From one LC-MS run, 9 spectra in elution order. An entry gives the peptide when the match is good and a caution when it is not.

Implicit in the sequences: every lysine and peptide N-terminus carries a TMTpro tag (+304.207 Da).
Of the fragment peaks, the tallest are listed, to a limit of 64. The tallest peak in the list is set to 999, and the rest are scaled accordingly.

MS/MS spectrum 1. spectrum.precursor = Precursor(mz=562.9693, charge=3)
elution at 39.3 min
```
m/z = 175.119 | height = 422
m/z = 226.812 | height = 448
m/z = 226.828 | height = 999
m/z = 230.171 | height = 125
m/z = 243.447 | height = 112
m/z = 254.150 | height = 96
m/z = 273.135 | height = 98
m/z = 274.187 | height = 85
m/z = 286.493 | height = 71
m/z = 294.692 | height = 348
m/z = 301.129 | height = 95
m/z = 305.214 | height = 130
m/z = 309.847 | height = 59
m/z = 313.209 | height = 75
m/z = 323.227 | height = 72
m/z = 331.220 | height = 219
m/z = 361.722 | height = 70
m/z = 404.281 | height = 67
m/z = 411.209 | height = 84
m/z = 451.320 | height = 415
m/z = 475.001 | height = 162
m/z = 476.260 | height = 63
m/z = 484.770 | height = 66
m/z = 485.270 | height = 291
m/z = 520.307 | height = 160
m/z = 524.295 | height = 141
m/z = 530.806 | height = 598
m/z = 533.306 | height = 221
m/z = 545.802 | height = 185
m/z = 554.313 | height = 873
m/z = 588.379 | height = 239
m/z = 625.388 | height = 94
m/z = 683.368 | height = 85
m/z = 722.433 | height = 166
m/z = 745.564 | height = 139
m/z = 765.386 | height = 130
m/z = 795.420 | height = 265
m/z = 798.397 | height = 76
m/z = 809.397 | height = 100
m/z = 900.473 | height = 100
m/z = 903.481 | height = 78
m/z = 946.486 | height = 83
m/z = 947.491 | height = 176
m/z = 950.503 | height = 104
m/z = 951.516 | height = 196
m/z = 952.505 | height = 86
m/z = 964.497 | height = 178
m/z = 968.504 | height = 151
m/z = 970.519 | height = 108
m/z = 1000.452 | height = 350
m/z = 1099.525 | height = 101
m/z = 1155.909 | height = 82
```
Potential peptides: {"TNYDSDVHK": "very likely, 85%"}
Chemical formula: C61[13C]14H117N15[15N]4O24
Matched intensity: 19%
Fragment ions: 294.69 (y_2²⁺), 305.21 (whole tag), 451.32 (y_1), 520.31 (b_2), 588.38 (y_2), 683.37 (b_3), 798.40 (b_4), 1000.45 (b_6), 1099.53 (b_7)

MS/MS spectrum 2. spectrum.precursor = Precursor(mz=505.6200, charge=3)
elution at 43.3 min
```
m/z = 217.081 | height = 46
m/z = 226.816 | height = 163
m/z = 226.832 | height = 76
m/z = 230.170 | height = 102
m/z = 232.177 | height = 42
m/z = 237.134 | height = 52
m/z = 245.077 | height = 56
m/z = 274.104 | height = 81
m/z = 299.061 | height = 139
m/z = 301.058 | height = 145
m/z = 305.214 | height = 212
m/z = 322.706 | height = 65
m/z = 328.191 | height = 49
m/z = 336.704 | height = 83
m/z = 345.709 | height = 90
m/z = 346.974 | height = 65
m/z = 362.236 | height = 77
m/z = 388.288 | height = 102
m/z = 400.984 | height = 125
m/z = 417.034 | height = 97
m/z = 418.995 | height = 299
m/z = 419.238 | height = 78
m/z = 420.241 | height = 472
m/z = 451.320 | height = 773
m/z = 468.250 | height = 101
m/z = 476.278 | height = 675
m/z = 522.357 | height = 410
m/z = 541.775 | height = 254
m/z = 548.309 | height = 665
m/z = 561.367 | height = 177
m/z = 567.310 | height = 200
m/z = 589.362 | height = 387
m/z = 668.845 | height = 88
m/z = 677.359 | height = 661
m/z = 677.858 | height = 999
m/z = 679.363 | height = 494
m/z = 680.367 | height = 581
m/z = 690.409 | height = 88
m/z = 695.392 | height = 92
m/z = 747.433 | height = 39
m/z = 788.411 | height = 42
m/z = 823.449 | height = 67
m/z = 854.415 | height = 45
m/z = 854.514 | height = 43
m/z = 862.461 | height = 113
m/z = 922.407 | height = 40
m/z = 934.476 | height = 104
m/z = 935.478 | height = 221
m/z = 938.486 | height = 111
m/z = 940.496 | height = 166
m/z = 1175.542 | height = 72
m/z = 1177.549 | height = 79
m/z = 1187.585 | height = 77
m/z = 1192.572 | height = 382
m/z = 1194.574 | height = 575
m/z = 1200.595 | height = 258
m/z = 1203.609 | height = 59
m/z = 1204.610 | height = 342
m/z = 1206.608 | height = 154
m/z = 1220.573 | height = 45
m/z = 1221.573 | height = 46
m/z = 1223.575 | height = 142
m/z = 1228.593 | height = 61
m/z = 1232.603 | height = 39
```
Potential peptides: {"DFPRDEK": "toss-up, 60%"}
Fragment ions: 305.21 (whole tag), 420.24 (b_1), 451.32 (y_1), 468.25 (b_5²⁺), 548.31 (y_6²⁺), 567.31 (b_2), 695.39 (y_3)

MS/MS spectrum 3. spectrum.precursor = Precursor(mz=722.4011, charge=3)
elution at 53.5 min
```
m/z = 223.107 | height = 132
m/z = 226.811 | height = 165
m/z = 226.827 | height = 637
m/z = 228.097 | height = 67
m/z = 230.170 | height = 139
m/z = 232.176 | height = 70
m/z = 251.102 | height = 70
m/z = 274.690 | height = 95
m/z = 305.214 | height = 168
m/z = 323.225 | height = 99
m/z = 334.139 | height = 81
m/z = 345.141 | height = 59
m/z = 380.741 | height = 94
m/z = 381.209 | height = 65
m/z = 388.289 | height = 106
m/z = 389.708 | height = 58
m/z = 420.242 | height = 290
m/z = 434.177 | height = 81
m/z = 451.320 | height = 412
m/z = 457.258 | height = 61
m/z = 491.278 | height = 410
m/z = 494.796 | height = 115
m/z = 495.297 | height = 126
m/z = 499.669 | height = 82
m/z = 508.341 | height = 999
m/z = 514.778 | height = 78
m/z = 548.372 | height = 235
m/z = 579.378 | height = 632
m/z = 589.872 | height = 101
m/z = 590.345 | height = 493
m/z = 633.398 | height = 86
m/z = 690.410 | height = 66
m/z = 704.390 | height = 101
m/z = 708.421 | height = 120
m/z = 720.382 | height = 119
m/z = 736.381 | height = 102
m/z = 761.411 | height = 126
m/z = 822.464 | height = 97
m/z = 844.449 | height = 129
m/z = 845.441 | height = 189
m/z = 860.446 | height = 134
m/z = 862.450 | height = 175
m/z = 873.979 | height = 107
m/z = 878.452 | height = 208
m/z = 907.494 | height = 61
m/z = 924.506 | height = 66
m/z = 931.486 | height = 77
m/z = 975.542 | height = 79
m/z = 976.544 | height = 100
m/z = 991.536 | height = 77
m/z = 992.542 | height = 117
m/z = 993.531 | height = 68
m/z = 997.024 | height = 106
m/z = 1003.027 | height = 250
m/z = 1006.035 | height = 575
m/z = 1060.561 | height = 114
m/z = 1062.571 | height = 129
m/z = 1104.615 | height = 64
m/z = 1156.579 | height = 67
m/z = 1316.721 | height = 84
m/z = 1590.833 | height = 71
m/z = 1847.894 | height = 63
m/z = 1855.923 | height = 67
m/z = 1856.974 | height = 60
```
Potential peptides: no confident match

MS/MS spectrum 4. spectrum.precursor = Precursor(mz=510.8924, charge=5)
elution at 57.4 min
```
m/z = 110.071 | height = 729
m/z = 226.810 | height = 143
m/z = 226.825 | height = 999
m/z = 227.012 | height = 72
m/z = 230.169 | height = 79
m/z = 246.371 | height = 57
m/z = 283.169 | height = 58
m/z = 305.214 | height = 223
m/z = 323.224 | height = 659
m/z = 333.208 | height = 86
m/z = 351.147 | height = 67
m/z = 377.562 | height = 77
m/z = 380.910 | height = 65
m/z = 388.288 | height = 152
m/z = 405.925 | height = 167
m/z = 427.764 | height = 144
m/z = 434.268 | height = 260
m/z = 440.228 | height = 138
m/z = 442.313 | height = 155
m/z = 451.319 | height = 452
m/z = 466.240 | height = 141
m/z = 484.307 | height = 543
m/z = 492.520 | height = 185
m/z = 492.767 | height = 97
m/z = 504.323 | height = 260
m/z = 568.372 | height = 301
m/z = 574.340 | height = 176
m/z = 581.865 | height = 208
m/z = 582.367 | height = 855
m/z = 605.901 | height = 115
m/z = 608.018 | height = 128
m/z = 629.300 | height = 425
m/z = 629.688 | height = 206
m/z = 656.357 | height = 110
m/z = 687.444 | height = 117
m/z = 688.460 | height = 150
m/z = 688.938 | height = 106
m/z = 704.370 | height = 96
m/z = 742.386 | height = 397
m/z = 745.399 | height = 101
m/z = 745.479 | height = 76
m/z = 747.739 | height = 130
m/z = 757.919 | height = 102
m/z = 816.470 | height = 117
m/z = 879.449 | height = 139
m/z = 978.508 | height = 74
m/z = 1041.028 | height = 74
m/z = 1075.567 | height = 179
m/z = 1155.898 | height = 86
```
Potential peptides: unknown

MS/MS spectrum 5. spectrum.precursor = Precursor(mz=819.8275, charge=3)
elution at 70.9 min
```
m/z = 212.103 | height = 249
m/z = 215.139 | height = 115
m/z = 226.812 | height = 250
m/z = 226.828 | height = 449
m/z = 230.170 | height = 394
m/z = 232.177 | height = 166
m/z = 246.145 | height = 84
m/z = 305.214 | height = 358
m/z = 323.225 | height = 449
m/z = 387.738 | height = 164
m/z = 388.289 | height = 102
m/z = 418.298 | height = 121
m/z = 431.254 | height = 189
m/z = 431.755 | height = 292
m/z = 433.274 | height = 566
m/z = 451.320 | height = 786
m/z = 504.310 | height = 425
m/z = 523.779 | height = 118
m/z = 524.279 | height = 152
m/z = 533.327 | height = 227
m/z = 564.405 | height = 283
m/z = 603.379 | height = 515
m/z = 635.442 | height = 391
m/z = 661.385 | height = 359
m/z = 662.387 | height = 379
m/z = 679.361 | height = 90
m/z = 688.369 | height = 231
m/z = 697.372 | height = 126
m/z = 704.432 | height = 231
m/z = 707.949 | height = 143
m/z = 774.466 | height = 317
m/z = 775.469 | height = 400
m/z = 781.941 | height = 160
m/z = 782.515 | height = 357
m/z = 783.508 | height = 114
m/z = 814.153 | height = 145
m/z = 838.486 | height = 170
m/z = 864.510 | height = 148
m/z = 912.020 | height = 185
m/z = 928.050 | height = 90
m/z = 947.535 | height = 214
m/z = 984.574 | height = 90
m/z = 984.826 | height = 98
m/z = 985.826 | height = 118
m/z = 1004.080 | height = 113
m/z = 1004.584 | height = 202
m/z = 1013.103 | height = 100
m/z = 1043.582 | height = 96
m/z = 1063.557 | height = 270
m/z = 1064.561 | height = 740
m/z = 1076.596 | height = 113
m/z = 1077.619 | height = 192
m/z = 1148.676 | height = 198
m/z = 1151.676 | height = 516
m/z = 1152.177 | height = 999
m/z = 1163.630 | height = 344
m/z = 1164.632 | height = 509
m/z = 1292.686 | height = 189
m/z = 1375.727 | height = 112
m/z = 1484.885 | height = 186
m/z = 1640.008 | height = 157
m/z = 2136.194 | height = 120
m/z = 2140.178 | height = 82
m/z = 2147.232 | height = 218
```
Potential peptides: none found

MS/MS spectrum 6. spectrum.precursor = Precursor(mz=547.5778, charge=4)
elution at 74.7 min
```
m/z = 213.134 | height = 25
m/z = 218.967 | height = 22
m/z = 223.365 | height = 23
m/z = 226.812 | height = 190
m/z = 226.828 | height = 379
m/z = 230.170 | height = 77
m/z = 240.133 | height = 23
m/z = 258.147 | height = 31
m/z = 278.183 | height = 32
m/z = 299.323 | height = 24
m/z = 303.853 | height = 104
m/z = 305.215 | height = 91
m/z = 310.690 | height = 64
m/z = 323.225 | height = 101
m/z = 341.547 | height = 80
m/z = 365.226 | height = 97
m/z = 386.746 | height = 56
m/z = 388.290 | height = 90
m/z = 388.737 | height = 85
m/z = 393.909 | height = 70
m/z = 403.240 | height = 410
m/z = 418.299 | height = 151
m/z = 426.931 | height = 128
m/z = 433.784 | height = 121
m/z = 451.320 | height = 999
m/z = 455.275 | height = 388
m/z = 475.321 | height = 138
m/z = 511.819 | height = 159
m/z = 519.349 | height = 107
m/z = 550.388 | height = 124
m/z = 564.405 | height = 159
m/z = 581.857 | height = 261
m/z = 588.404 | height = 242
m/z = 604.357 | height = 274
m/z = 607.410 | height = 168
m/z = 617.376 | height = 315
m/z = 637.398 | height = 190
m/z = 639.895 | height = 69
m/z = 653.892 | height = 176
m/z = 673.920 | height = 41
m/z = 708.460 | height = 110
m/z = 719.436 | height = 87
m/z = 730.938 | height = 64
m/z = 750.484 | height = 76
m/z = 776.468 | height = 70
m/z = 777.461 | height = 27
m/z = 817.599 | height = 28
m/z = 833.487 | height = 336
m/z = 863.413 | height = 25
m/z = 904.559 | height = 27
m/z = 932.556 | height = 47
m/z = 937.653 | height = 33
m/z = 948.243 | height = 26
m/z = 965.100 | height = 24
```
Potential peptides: no reliable match

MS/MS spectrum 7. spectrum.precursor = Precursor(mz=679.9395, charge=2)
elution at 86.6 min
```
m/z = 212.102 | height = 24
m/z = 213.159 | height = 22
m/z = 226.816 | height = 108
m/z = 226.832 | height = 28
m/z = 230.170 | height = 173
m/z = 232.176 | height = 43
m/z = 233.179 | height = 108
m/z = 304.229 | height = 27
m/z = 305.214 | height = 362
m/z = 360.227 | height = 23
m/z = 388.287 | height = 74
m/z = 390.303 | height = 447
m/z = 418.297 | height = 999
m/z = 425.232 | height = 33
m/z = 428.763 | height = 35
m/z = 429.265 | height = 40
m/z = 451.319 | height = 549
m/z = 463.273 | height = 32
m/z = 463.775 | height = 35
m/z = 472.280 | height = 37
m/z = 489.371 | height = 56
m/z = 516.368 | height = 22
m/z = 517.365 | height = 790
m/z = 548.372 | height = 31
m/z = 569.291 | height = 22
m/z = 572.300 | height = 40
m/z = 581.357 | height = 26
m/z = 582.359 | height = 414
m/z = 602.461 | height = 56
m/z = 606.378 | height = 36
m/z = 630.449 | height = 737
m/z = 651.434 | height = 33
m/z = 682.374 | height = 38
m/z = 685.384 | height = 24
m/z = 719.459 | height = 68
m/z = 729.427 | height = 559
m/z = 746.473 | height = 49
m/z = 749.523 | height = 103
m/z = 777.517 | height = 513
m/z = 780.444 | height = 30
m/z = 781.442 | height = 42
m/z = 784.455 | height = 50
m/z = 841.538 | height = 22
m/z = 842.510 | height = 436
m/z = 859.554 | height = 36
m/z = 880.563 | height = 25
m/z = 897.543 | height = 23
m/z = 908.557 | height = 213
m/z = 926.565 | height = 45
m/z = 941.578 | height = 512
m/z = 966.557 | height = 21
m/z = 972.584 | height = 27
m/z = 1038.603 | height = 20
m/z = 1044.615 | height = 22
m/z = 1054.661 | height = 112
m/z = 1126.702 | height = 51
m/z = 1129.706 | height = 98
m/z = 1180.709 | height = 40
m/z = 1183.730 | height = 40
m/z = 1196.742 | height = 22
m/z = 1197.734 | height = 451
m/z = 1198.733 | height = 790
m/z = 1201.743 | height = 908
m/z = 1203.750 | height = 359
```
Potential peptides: unknown

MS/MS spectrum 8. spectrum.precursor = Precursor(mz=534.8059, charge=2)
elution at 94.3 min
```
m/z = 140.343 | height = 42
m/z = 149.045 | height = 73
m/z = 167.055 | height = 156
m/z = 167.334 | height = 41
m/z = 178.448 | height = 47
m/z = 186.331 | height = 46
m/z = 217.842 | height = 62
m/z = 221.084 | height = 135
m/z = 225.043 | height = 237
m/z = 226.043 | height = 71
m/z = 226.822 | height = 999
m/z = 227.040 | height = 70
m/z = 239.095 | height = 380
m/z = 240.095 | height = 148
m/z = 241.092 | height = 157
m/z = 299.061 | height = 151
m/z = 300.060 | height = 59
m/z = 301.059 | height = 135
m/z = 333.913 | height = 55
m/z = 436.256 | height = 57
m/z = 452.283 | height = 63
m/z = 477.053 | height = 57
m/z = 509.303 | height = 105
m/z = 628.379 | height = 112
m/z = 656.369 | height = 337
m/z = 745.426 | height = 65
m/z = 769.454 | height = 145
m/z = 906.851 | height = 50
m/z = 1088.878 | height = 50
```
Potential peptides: none found

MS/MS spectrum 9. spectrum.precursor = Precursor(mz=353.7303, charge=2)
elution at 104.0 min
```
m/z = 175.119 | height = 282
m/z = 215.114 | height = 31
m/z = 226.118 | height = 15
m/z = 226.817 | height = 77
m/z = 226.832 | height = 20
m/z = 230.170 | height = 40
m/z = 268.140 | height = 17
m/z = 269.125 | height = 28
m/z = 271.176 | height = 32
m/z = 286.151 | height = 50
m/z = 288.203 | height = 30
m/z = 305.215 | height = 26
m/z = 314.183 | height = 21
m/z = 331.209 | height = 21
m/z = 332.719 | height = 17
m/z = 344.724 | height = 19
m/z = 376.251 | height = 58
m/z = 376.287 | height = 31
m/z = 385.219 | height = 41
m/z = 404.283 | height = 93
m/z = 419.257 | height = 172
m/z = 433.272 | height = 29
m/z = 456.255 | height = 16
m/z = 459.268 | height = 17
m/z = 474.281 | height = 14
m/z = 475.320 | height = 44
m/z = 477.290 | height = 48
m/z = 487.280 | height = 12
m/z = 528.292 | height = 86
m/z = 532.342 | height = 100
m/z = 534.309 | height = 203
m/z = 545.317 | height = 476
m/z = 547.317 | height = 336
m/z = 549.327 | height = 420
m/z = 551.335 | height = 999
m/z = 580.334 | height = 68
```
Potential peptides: unidentified

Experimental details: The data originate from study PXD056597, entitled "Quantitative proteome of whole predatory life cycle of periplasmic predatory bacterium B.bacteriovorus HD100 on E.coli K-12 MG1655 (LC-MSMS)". Source organism: Bdellovibrio bacteriovorus HD100. Experimental condition: strain: HD100 and K-12 MG1655; material: cell pellet; genotype: wild type; medium: Ca/HEPES buffer. Digestion: trypsin. Instrument | Orbitrap Fusion Lumos.